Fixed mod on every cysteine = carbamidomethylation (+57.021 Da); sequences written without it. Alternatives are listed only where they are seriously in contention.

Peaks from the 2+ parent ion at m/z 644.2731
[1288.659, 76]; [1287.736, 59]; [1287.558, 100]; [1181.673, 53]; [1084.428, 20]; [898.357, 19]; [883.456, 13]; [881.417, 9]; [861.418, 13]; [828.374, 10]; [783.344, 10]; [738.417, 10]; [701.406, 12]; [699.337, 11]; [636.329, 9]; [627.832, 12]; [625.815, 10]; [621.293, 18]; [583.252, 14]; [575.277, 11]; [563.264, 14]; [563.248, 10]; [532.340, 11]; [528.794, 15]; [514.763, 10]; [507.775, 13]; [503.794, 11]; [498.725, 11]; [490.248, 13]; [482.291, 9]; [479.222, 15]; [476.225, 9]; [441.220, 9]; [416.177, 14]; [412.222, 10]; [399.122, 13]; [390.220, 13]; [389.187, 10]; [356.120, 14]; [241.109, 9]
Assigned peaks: 390.220 = y3, 828.374 = y7, 1084.428 = b9
Peptide: GCELHEGDWGK (0.40)
Measured neutral mass: 1286.532 Da

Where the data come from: The sample is from Arabidopsis thaliana. Experimental condition: material: seedlings; time: 10 days; extract: anti-GFP immunoprecipitation. enzyme=trypsin. How were the spectra acquired? On timsTOF Pro, using CID.